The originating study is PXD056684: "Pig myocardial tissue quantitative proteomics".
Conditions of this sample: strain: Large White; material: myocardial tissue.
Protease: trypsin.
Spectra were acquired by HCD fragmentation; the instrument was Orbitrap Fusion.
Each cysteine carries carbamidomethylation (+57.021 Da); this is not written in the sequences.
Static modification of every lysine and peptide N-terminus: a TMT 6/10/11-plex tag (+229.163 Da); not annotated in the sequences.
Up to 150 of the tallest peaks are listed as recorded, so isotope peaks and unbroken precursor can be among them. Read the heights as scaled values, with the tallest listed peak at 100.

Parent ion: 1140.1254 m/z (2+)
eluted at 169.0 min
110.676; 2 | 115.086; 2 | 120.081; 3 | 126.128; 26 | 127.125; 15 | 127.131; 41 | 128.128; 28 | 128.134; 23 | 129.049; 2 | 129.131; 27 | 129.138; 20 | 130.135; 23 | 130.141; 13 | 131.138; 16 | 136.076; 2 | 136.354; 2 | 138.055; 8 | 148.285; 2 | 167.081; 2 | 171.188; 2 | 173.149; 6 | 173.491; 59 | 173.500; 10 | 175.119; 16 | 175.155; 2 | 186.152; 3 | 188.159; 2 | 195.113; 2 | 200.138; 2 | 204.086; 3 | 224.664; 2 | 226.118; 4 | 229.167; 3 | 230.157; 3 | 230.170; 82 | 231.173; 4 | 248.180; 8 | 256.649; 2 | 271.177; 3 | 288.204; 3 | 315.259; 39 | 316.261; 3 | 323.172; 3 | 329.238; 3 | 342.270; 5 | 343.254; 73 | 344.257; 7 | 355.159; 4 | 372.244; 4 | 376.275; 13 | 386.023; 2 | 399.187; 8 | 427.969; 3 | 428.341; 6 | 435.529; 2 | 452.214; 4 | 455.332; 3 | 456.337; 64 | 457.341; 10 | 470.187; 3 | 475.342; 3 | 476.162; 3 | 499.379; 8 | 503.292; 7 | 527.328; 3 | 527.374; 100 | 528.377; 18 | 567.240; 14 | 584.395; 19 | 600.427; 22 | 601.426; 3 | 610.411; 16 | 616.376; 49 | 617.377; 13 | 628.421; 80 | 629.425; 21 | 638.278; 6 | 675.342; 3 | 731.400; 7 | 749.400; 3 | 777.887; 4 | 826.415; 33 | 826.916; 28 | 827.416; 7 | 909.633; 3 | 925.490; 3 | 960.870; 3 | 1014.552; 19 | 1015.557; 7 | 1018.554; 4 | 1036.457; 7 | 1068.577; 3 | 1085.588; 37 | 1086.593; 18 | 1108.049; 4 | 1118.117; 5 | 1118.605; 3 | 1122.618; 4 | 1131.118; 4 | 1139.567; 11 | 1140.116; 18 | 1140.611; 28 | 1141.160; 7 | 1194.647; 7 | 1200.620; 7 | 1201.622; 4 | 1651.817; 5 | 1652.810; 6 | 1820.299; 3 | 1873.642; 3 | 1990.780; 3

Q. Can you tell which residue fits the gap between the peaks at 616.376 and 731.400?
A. Here the gap is 115.024, a match for aspartate (D) with its residue mass of 115.027.

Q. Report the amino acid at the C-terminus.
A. The residue is arginine (R).

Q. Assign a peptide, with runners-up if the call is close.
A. ILATPPQEDAPSVDITNIR
Probability: 99%

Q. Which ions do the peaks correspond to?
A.
  527.374 b3
  230.170 tag ion
  628.421 b4
  343.254 b1
  456.337 b2
  616.376 y5
  127.131 tag reporter
  315.259 a1
  1085.588 y10
  826.415 y15++
  826.916 y15++ 13C
  1140.611 prec++ 13C
  128.128 tag reporter
  129.131 tag reporter
  126.128 tag reporter
  128.134 tag reporter
  130.135 tag reporter
  600.427 a4
  629.425 b4 13C
  129.138 tag reporter
  1014.552 y9
  1140.116 prec++
  1086.593 y10 13C
  528.377 b3 13C
  131.138 tag reporter
  610.411 b4-H2O
  175.119 y1
  127.125 tag reporter
  567.240 internal PPQED
  130.141 tag reporter
  617.377 y5 13C
  457.341 b2 13C
  499.379 a3
  399.187 internal PSVD
  827.416 y15++ 13C2
  1015.557 y9 13C
  1194.647 b9
  503.292 y4
  731.400 y6
  344.257 b1 13C
  1200.620 y11
  638.278 internal PPQEDA
  1652.810 y15 13C
  428.341 a2
  1651.817 y15
  355.159 internal PQE
  226.118 internal PQ
  231.173 tag ion 13C
  1201.622 y11 13C
  452.214 internal PPQE
  1131.118 prec-H2O++
  777.887 y14++
  601.426 a4 13C
  316.261 a1 13C
  470.187 internal PQED
  323.172 internal PPQ
  288.204 y2
  271.177 y2-NH3
  195.113 internal PP